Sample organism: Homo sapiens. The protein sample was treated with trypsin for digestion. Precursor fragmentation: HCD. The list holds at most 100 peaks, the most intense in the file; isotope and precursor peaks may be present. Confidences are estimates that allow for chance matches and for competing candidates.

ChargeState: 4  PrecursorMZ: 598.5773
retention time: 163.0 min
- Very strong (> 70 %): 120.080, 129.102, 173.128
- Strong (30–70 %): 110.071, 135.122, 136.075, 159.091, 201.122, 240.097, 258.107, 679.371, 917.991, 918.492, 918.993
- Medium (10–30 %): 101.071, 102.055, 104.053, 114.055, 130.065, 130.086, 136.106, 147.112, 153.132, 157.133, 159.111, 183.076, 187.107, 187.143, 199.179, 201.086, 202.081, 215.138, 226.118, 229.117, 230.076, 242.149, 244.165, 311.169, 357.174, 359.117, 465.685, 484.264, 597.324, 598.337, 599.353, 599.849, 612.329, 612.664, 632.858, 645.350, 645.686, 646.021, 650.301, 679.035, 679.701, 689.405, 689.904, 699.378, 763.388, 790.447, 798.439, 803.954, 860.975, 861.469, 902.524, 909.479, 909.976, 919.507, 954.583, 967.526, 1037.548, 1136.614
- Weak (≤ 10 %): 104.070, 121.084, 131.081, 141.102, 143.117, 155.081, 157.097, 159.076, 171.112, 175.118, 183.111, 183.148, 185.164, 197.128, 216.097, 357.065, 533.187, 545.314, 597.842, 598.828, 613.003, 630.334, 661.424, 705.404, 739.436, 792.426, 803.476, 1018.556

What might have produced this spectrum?
1. (ac)-ASGVTVNDEVIKVFNDMKVRK: fairly high, 90%

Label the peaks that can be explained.
147.11 is y1; 661.42 is y5; 1037.55 is y8; 1136.61 is y9; 632.86 is y10^2; 689.41 is y11^2; 860.98 is y14^2; 917.99 is y15^2; 612.33 is y15^3; 967.53 is y16^2; 645.35 is y16^3; 679.04 is y17^3; 114.06 is b1; 201.09 is b2; 258.11 is b3; 357.17 is b4; 129.10 is y1-18; 130.09 is y1-17; 909.48 is y15-17^2; 183.08 is b2-18; 240.10 is b3-18; 359.12 is int. NDE; 102.06 is Imm-E; 104.05 is Imm-M; 120.08 is Imm-F; 121.08 is Imm-F isotope; 612.66 is y15^3 isotope; 613.00 is y15^3 2nd isotope; 645.69 is y16^3 isotope; 646.02 is y16^3 2nd isotope; 679.37 is y17^3 isotope; 679.70 is y17^3 2nd isotope; 689.90 is y11^2 isotope; 861.47 is y14^2 isotope; 909.98 is y15-17^2 isotope; 918.49 is y15^2 isotope; 918.99 is y15^2 2nd isotope

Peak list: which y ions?
y1, y5, y8, y9, y10, y11, y14, y15, y16 and y17.

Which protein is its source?
Cofilin-2 (CFL2, Q9Y281), residues 2 to 22.

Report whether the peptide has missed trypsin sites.
3: after K12, K18 and R20.

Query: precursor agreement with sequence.
A theoretical m/z of 598.5730 puts the error at +7.2 ppm.